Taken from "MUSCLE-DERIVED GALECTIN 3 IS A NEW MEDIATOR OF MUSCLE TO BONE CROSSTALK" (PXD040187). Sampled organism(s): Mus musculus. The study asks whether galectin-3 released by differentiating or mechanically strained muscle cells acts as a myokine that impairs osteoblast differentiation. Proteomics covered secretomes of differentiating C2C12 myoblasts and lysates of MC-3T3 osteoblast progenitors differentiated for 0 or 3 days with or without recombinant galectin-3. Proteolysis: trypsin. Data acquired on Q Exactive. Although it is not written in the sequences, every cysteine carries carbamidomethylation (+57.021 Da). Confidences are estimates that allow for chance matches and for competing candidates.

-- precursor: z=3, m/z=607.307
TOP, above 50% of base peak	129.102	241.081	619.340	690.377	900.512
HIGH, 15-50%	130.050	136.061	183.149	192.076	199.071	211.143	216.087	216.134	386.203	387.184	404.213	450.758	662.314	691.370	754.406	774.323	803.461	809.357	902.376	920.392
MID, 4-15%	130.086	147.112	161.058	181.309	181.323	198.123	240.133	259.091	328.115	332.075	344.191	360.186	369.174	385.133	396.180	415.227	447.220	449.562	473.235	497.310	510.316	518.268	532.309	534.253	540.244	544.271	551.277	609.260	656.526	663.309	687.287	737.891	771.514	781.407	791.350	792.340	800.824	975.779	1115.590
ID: [Acetyl]-SESGSKSSQPLASKQEK
Est. probability: 0.99
Also possible: none close
Formula: C74H126N22O31; Calculated mass: 1818.8959 Da; Explained intensity: 65%; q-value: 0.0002; Neutral mass: 1818.899 Da
Peak assignments: 690.377: y6+; 900.512: y8+; 129.102: y1-H2O+; 241.081: b2-H2O+; 619.340: y5+; 183.149: internal-PL-CO; 130.050: b1+; 450.758: y8++; 803.461: y7+; 216.134: internal-SK; 387.184: y3-NH3+; 386.203: y3-H2O+; 774.323: b8-H2O+; 920.392: b9+; 211.143: internal-PL; 902.376: b9-H2O+; 404.213: y3+; 792.340: b8+; 259.091: b2+; 781.407: y15++; 147.112: y1+; 532.309: y4+; 360.186: internal-SGSK; 130.086: y1-NH3+; 737.891: y14++; 415.227: internal-ASKQ; 473.235: internal-SKQE; 198.123: internal-SK-H2O; 385.133: b4-H2O+; 328.115: b3-H2O+; 344.191: internal-SKQ; 497.310: internal-PLASK; 687.287: b7-H2O+